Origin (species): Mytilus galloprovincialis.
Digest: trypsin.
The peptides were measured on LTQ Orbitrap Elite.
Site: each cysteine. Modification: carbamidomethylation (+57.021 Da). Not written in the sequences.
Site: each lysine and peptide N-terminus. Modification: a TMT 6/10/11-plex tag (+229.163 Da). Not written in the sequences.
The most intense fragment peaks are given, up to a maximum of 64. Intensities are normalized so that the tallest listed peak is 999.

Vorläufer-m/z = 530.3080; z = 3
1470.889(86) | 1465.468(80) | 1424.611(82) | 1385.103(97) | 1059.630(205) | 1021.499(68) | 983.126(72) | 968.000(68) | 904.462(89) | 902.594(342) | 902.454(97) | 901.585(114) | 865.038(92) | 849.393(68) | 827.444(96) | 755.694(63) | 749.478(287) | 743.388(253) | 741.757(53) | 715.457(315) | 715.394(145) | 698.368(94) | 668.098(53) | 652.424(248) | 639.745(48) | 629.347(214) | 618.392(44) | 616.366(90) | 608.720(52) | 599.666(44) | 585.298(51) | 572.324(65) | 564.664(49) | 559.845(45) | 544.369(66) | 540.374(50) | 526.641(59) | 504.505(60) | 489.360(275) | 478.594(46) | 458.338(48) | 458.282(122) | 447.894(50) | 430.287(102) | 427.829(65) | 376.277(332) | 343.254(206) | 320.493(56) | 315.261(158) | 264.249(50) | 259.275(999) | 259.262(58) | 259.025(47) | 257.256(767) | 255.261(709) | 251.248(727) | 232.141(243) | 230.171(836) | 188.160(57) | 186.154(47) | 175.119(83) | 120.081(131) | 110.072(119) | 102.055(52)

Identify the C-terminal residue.
Lysine [K].

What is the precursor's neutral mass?
A neutral mass of 1587.902 Da follows from (m/z − 1.00728) × 3.

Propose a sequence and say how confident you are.
IDNGNPPYLK
How sure: 0.99

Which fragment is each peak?
230.171 → intact tag
315.261 → a1
343.254 → b1
376.277 → y1
430.287 → a2
458.282 → b2
489.360 → y2
572.324 → b3
629.347 → b4
652.424 → y3
715.394 → a5
743.388 → b5
749.478 → y4

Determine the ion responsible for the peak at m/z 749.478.
Assignment for m/z 749.478: y4, i.e. the last 4 residues (PYLK), charge 1+.

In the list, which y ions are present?
y1, y2, y3 and y4.

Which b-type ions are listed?
b1, b2, b3, b4 and b5.

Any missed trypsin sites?
Zero missed sites.